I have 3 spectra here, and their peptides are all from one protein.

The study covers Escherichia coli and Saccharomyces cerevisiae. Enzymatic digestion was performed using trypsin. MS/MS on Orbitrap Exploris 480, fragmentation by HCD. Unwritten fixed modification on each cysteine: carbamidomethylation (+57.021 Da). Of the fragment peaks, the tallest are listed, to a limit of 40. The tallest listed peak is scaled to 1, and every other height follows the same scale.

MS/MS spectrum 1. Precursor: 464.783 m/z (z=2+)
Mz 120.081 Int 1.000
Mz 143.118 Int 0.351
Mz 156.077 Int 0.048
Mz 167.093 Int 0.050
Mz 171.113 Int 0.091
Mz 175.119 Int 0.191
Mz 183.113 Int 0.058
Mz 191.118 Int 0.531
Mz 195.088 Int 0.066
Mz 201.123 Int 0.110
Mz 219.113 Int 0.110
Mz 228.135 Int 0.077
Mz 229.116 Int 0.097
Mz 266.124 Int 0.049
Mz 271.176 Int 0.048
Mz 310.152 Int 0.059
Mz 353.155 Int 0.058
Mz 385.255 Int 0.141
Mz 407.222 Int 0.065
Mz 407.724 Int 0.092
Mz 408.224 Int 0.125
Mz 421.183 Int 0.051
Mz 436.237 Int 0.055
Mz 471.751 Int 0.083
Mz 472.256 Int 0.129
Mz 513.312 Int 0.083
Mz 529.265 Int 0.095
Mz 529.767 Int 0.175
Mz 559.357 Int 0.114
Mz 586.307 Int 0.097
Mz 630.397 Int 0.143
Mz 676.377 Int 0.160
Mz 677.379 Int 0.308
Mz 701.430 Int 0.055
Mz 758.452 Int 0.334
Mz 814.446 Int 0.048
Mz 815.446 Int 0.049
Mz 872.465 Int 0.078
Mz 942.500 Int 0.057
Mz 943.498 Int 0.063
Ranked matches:
1. GLGAASLALR: 99%
Identified fragments: {"a2": 143.118, "y8": 758.452, "y1": 175.119, "y6": 630.397, "y5": 559.357, "b2": 171.113, "b3": 228.135, "y7": 701.430, "y2-NH3": 271.176}

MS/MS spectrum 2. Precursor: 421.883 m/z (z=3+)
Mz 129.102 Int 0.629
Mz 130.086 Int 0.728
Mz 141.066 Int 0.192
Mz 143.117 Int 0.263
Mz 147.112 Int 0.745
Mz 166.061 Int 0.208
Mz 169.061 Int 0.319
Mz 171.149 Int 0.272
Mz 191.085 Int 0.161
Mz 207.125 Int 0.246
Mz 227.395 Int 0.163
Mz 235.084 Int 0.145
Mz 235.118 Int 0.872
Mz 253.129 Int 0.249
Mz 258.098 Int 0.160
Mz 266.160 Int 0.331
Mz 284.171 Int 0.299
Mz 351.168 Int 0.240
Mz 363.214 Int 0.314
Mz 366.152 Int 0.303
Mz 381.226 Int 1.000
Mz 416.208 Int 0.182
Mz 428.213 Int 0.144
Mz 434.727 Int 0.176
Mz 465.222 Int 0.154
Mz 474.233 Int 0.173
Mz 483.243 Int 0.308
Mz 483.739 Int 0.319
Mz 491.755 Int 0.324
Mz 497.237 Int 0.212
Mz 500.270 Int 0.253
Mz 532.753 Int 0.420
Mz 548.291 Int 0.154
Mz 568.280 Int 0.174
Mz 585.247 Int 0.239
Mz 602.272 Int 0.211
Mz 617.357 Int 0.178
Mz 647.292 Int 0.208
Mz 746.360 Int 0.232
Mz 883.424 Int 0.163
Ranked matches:
1. (pyro)-QGLNNHVHPHK: 99%
Identified fragments: {"y3": 381.226, "int HP": 235.118, "y1": 147.112, "y1-NH3": 130.086, "y1-H2O": 129.102, "y2-H2O": 266.160, "y8^2": 491.755, "b2": 169.061, "y3-H2O": 363.214, "y8-NH3^2": 483.243, "int NNH": 366.152, "y2": 284.171, "y4-H2O": 500.270, "int HP-CO": 207.125, "b7": 746.360, "b6": 647.292, "a2": 141.066, "parent-NH3^3": 416.208, "y5": 617.357, "y7^2": 434.727, "b8": 883.424, "int NNHV": 465.222, "y9^2": 548.291}

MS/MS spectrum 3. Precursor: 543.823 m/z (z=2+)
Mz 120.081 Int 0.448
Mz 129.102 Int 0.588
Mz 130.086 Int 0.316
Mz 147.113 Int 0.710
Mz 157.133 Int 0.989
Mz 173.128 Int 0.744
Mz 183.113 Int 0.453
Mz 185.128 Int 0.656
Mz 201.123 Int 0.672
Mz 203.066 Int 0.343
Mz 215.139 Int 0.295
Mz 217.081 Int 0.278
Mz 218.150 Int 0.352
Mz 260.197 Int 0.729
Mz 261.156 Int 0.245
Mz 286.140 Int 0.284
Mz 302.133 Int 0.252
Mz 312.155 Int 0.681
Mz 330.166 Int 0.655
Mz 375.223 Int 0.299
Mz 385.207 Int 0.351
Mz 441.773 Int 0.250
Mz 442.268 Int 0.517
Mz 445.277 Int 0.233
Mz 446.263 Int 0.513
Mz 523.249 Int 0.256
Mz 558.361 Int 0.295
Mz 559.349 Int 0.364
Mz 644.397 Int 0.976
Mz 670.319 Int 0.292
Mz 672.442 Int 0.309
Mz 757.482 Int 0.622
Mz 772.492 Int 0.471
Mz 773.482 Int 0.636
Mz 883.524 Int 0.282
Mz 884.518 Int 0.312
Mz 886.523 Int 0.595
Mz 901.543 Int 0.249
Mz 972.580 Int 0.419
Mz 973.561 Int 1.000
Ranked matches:
1. LSELVGLDIK: 99%
Identified fragments: {"y9": 973.561, "y6": 644.397, "a2": 173.128, "y2": 260.197, "y1": 147.113, "b3-H2O": 312.155, "b2": 201.123, "b3": 330.166, "y7": 757.482, "y8": 886.523, "y1-H2O": 129.102, "b2-H2O": 183.113, "int VGLD": 385.207, "y1-NH3": 130.086, "y3": 375.223, "int GLD": 286.140, "int SE": 217.081}

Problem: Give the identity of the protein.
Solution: Tyrosine recombinase XerC (xerC, Q8X4T6, Escherichia coli).

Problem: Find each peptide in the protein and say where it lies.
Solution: GLGAASLALR (67-76), LSELVGLDIK (149-158), QGLNNHVHPHK (231-241).

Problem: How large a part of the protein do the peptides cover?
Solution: Covered residues: 31/298 (10%).